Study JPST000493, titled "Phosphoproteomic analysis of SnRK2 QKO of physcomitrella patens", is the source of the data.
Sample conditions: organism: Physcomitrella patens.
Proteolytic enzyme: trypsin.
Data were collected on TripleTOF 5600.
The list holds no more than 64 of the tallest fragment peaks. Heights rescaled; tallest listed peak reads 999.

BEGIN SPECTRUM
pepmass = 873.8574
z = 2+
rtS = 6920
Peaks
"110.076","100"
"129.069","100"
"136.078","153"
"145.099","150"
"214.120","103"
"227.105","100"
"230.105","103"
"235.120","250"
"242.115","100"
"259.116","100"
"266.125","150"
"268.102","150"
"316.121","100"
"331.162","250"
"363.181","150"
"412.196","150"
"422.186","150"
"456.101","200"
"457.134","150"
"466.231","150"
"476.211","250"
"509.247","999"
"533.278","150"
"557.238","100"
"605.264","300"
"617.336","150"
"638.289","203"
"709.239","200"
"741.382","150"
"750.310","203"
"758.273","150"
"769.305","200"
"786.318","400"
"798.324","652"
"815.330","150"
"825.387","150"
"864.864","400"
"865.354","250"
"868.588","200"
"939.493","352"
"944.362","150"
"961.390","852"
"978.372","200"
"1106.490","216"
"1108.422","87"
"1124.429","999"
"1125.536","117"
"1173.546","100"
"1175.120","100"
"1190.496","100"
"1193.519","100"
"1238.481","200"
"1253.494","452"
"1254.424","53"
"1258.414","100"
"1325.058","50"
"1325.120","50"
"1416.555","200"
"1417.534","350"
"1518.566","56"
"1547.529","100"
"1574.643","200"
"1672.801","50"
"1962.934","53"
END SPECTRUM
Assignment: TAGTYEYYC[Carbamidomethyl]EPHQGA
Estimated probability: 99%
Modifications: carbamidomethylation on C9; Formula: C76H103N19O27S; Mass error: +0.6 ppm; Explained intensity: 50%; Neutral mass: 1745.700 Da; Residues the ladder does not order: T1-A2, G3-T4, E6-Y7, H12-A15
Peak assignments: {"imm(Y)": 136.078, "a2": 145.099, "int(EP)": 227.105, "int(PH)": 235.120, "int(HQ)": 266.125, "b4": 331.162, "int(PHQ)": 363.181, "y4": 412.196, "b5-H2O": 476.211, "y5": 509.247, "b6-H2O": 605.264, "y6": 638.289, "y12-H2O 2+": 750.310, "y7": 798.324, "precursor-H2O 2+": 864.864, "precursor-NH3 2+": 865.354, "y8-NH3": 944.362, "y8": 961.390, "b10": 1238.481, "y10": 1253.494, "y11": 1416.555, "y13": 1574.643}